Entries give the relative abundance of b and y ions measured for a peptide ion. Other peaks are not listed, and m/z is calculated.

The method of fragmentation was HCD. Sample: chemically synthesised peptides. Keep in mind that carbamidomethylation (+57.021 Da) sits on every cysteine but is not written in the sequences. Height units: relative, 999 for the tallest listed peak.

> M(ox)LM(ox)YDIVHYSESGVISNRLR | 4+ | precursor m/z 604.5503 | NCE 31
175.119 141 y(1)
261.127 244 b(2)
288.203 37 y(2)
408.162 127 b(3)
501.296 142 y(9)²⁺
506.599 612 y(13)³⁺
518.236 40 b(8)²⁺
539.622 99 y(14)³⁺
565.817 128 y(10)²⁺
577.316 235 y(15)³⁺
609.333 681 y(11)²⁺
615.659 294 y(16)³⁺
670.013 724 y(17)³⁺
686.252 48 b(5)
690.865 999 y(12)²⁺
719.025 930 y(18)³⁺
756.720 182 y(19)³⁺
759.395 733 y(13)²⁺
808.929 288 y(14)²⁺
865.471 88 y(15)²⁺
898.405 44 b(7)
922.984 140 y(16)²⁺
1004.516 54 y(17)²⁺

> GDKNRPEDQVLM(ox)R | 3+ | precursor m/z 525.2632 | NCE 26
173.056 112 b(2)
175.119 122 y(1)
399.199 89 b(7)²⁺
435.238 394 y(3)
456.712 653 b(8)²⁺
502.247 97 y(8)²⁺
520.741 195 b(9)²⁺
534.307 165 y(4)
570.276 248 b(10)²⁺
571.295 141 b(5)
580.298 189 y(9)²⁺
637.320 999 y(10)²⁺
662.365 307 y(5)
701.367 461 y(11)²⁺

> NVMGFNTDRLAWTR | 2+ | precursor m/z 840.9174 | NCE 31
175.119 999 y(1)
214.119 938 b(2)
276.167 183 y(2)
345.159 249 b(3)
402.181 178 b(4)
462.246 188 y(3)
533.283 196 y(4)
549.249 66 b(5)
640.331 58 y(10)²⁺
646.367 313 y(5)
663.292 102 b(6)
668.841 92 y(11)²⁺
734.362 192 y(12)²⁺
783.896 56 y(13)²⁺
802.468 573 y(6)
879.367 216 b(8)
1035.468 99 b(9)
1148.552 85 b(10)
1219.589 159 b(11)
1405.668 103 b(12)
1506.716 163 b(13)

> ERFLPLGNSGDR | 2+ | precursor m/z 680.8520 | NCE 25
175.119 450 y(1)
286.151 114 b(2)
408.204 33 y(8)²⁺
433.219 39 b(3)
434.199 21 y(4)
464.746 22 y(9)²⁺
546.303 142 b(4)
605.264 42 y(6)
616.331 999 y(11)²⁺
718.348 25 y(7)
756.440 46 b(6)
815.401 298 y(8)
927.505 32 b(8)
928.485 73 y(9)
1071.558 19 b(10)
1075.553 175 y(10)
1186.585 346 b(11)

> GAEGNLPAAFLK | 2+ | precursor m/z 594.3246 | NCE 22
129.066 141 b(2)
147.113 50 y(1)
258.108 95 b(3)
260.197 110 y(2)
315.130 40 b(4)
323.700 5 y(6)²⁺
407.265 63 y(3)
429.173 38 b(5)
478.302 32 y(4)
530.295 146 y(10)²⁺
542.257 163 b(6)
549.340 26 y(5)
565.814 22 y(11)²⁺
646.392 999 y(6)
710.347 5 b(8)
759.476 232 y(7)
781.384 21 b(9)
873.519 141 y(8)
928.452 51 b(10)
930.541 350 y(9)
1041.536 40 b(11)
1059.583 58 y(10)

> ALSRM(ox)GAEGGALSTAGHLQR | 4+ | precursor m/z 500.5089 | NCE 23
175.119 26 y(1)
185.128 144 b(2)
277.164 9 y(4)²⁺
303.178 12 y(2)
305.675 10 y(5)²⁺
316.663 12 b(6)²⁺
341.193 24 y(6)²⁺
352.181 60 b(7)²⁺
370.872 8 y(11)³⁺
389.879 19 y(12)³⁺
391.717 51 y(7)²⁺
416.703 87 b(8)²⁺
435.233 219 y(8)²⁺
445.213 25 b(9)²⁺
473.724 45 b(10)²⁺
491.775 207 y(9)²⁺
509.243 44 b(11)²⁺
527.294 59 y(10)²⁺
553.320 12 y(4)
555.804 104 y(11)²⁺
566.286 10 b(18)³⁺
575.297 30 b(5)
576.625 30 y(17)³⁺
584.315 455 y(12)²⁺
605.636 999 y(18)³⁺
610.342 71 y(5)
632.318 23 b(6)
643.330 90 y(19)³⁺
648.836 227 y(13)²⁺
681.379 42 y(6)
703.356 78 b(7)
782.427 46 y(7)
832.398 40 b(8)
869.459 65 y(8)
889.420 9 b(9)
946.441 11 b(10)
1017.478 11 b(11)

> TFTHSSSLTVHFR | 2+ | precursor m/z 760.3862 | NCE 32
175.119 87 y(1)
249.123 149 b(2)
322.187 74 y(2)
350.171 39 b(3)
459.246 232 y(3)
487.230 95 b(4)
517.275 14 y(9)²⁺
558.315 64 y(4)
574.262 77 b(5)
585.804 409 y(10)²⁺
599.796 9 b(11)²⁺
636.328 275 y(11)²⁺
659.362 137 y(5)
661.294 18 b(6)
709.862 52 y(12)²⁺
748.326 15 b(7)
772.446 105 y(6)
859.478 204 y(7)
861.410 18 b(8)
946.510 508 y(8)
962.458 16 b(9)
1033.542 999 y(9)
1061.526 10 b(10)
1170.601 239 y(10)
1198.585 14 b(11)
1271.649 138 y(11)
1345.654 8 b(12)

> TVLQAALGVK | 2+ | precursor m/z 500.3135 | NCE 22
147.113 66 y(1)
201.123 813 b(2)
246.181 10 y(2)
303.203 53 y(3)
314.207 138 b(3)
343.713 12 y(7)²⁺
400.255 648 y(8)²⁺
416.287 28 y(4)
442.266 50 b(4)
449.790 32 y(9)²⁺
487.324 81 y(5)
513.303 21 b(5)
558.361 246 y(6)
584.340 12 b(6)
686.420 319 y(7)
697.424 14 b(7)
754.446 8 b(8)
799.504 999 y(8)
853.514 24 b(9)
898.572 11 y(9)

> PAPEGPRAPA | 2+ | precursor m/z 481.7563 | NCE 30
169.097 233 b(2)
187.108 33 y(2)
258.145 8 y(3)
266.150 5 b(3)
284.664 3 y(6)²⁺
349.185 6 y(7)²⁺
353.188 15 b(7)²⁺
388.706 40 b(8)²⁺
395.193 8 b(4)
397.711 999 y(8)²⁺
414.246 3 y(4)
433.230 62 y(9)²⁺
452.214 4 b(5)
511.299 59 y(5)
568.320 403 y(6)
697.363 206 y(7)
705.368 5 b(7)
776.405 13 b(8)
794.416 609 y(8)
865.453 90 y(9)

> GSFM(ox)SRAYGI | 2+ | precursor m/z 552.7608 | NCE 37
132.102 332 y(1)
145.061 93 b(2)
189.123 400 y(2)
292.129 73 b(3)
341.652 17 b(6)²⁺
352.187 37 y(3)
407.200 15 y(7)²⁺
439.165 19 b(4)
480.734 17 y(8)²⁺
579.325 171 y(5)
666.357 999 y(6)
682.298 202 b(6)
753.335 141 b(7)
813.392 564 y(7)
916.398 105 b(8)
960.461 90 y(8)
973.420 78 b(9)

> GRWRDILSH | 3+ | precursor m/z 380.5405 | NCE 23
156.077 525 y(1)
243.109 95 y(2)
278.659 65 b(4)²⁺
336.172 308 b(5)²⁺
356.193 91 y(3)
392.714 42 b(6)²⁺
449.256 135 b(7)²⁺
463.746 75 y(7)²⁺
469.277 66 y(4)
492.772 999 b(8)²⁺
584.304 22 y(5)